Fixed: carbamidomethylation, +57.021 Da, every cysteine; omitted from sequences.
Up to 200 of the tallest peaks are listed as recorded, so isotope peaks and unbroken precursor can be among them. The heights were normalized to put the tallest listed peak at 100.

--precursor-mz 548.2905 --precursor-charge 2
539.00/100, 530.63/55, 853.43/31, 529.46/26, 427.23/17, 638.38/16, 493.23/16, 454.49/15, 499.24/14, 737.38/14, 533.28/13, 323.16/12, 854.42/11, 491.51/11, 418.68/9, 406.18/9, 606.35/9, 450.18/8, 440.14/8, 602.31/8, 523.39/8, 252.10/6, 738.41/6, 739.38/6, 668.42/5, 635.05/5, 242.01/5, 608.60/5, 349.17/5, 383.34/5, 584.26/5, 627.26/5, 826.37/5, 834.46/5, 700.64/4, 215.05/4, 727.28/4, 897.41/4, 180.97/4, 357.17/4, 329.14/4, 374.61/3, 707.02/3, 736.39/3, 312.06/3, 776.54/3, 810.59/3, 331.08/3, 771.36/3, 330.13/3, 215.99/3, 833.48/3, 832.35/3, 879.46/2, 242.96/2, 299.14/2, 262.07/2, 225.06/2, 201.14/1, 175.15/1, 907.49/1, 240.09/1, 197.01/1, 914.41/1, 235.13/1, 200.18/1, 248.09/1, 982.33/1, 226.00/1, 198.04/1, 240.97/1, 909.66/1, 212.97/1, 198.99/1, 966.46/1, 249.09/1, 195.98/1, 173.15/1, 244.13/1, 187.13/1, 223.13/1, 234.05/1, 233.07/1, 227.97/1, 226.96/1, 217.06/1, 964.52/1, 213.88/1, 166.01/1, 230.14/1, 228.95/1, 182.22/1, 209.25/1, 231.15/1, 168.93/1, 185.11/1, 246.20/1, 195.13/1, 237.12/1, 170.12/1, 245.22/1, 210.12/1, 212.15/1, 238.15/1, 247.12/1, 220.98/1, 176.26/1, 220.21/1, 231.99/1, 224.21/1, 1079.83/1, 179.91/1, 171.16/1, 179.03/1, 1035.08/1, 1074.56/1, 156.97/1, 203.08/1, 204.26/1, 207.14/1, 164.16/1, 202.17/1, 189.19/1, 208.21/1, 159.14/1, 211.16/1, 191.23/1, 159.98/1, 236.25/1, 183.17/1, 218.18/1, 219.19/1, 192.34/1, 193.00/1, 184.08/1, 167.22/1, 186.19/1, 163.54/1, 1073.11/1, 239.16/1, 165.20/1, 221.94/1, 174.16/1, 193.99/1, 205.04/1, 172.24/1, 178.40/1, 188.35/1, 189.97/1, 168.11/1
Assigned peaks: 252.10 (y2 +AR(+6.02)); 323.16 (y3 +A); 523.39 (y5 +SL); 638.38 (y6 +D); 853.43 (y8 +SQ); 427.23 (y8^2+); 330.13 (b3 +EIS); 312.06 (b3-H2O); 440.14 (b4-H2O); 826.37 (b8-H2O); 897.41 (b9-H2O); 215.05 (a2); 539.00 (precursor-H2O^2+); 854.42 (y8 13C)
Hits:
1. EISQDSLAAR(+6.02) (confident)
Chemical formula: C38[13C]6H76N14O18 | Calculated mass: 1094.5663 Da | Precursor mass error: +0.1 ppm | Backbone bonds with an ion: 6 of 9 | Protein match: Tight junction protein 1 (TJP1, Q07157) | Protein's organism: Homo sapiens | Observed mass: 1094.566 Da | Order not fixed by the main ion series: E1-I2, S6-L7, A9-R10

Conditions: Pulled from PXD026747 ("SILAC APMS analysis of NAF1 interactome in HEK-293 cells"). Organism: Homo sapiens. Proteins were digested with trypsin. Measurements were performed with LTQ Orbitrap Elite as the instrument. Fragment masses are of low resolution, good to about 0.5 m/z.